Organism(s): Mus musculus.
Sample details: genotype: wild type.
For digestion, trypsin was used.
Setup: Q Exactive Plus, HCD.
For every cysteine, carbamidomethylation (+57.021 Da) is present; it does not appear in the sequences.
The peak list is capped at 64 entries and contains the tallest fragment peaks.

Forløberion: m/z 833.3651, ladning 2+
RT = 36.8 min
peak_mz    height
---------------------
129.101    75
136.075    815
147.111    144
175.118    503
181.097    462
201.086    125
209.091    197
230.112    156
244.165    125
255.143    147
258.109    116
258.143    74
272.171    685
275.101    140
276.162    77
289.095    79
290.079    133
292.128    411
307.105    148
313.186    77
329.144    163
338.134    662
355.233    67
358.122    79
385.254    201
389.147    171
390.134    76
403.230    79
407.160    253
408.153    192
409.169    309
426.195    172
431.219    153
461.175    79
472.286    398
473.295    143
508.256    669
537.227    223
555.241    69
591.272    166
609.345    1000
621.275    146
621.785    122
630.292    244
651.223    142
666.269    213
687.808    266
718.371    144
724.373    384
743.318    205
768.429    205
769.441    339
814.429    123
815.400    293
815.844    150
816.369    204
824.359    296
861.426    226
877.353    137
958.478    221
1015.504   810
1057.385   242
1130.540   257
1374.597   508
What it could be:
* YQDEDGPHDHSLPR [confident]
PTMs: none; Calculated mass: 1664.7179 Da; Explained intensity: 57%; Cleavages seen: 12 of 13; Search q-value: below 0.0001; Source protein: Disks large homolog 2 (Dlg2, Q91XM9); Residues: 18-31; Species: Mus musculus; Stretches of unproven order: Y1-Q2
Labelled peaks: Imm-Y (136.075), y1 (175.118), y2-NH3 (255.143), y2 (272.171), b2-NH3 (275.101), b2 (292.128), y3 (385.254), b3-H2O (389.147), y7++ (431.219), y4 (472.286), y9++ (508.256), y5 (609.345), y11++ (630.292), b5 (651.223), y12++ (687.808), y6 (724.373), y13-NH3++ (743.318), p-H2O++ (824.359), y7 (861.426), y8 (958.478), y9 (1015.504), b9 (1057.385), y10 (1130.540), y12 (1374.597)